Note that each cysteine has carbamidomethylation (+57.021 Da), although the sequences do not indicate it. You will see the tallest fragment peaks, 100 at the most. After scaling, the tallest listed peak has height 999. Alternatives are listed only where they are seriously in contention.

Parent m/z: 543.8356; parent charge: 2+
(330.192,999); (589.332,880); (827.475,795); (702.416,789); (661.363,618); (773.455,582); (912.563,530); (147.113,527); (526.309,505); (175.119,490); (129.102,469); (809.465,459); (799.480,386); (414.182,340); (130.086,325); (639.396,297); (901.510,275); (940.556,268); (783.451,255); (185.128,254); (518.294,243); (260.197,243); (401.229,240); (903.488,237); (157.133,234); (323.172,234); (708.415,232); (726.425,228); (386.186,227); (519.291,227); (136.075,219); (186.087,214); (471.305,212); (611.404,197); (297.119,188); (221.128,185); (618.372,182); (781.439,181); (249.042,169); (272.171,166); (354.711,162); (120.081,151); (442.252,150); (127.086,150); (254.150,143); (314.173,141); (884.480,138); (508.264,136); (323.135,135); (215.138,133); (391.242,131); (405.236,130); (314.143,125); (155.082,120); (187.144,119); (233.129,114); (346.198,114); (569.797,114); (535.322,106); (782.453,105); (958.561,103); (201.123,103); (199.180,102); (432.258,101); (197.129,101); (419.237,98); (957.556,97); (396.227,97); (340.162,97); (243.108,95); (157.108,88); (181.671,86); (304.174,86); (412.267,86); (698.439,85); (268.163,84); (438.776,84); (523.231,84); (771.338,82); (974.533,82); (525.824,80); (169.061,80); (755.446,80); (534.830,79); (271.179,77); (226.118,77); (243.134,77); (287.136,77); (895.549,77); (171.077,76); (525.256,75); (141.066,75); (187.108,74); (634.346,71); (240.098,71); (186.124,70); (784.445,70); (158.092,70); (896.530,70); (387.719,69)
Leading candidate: RLAANLSTIK, very high
PTMs: none | Elemental formula: C47H87N15O14 | Matched intensity: 29% | Cleavages seen: 6 of 9 | Protein: ECF RNA polymerase sigma factor SigK (sigK, P9WGH7) | Location: 161-170 | Measured neutral mass: 1085.657 Da | Residues whose order the peaks leave open: R1-A4
Ion assignments:
mz,ion
129.102,y1-H2O
130.086,y1-NH3
147.113,y1
260.197,y2
354.711,b7-H2O++
405.236,b8-H2O++
412.267,b4
526.309,b5
534.830,prec-H2O++
535.322,prec-NH3++
639.396,b6
708.415,b7-H2O
726.425,b7
799.480,a8
809.465,b8-H2O
827.475,b8
912.563,a9
940.556,b9
Looks chimeric with: LAEIAASGVTR [z=2] - y1 175.119, b2 185.128, b3 314.173, y4 432.258, y5 519.291, y7 661.363, y9 903.488, y10 974.533

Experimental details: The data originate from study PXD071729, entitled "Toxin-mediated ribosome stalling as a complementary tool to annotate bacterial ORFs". Source species: Mycobacterium tuberculosis H37Rv. Protease for the digest: trypsin. Recorded on Orbitrap Eclipse.